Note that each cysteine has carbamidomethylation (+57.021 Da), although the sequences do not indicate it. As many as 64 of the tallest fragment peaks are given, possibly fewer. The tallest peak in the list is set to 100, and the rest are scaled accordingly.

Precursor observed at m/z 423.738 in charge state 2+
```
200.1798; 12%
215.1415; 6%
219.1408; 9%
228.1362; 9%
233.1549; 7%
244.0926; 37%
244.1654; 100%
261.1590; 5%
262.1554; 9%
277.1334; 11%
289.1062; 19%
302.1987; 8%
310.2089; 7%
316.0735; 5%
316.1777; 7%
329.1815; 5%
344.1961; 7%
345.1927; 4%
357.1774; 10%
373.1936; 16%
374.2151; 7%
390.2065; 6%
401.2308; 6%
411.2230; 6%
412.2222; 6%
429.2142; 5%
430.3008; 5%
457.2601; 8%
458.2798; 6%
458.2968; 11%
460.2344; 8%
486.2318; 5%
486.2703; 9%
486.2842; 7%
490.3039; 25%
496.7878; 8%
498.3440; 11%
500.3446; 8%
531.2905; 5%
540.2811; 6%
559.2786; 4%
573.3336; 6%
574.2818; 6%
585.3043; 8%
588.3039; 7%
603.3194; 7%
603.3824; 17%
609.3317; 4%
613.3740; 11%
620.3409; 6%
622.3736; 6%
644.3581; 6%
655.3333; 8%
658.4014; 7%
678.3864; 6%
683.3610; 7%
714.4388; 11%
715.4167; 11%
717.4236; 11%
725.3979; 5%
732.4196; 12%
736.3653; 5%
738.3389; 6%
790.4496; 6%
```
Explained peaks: 244.1654 is y2, 490.3039 is y4, 603.3824 is y5, 302.1987 is y5^2, 732.4196 is y6, 244.0926 is b3, 357.1774 is b4, 603.3194 is b6, 715.4167 is y6-NH3, 486.2318 is b5-H2O, 585.3043 is b6-H2O, 329.1815 is a4, 344.1961 is internal-FVP
Putative IDs:
- GGEIFVPK (confidence 90%)
Chemical formula: C40H63N9O11; Matched intensity: 40%; Bond coverage: 4 of 7; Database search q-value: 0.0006; Source protein: UDP-N-acetylglucosamine 4,6-dehydratase (CCNA_00233, A0A0H3C4S3); Position in protein: 236-243; Protein's organism: Caulobacter vibrioides

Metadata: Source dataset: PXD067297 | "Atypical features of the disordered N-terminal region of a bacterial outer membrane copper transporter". The sample originates from Caulobacter vibrioides NA1000. Conditions of this sample: strain: NA1000; medium: PYE. The peptides come from proteins digested with trypsin. Spectra from timsTOF Pro.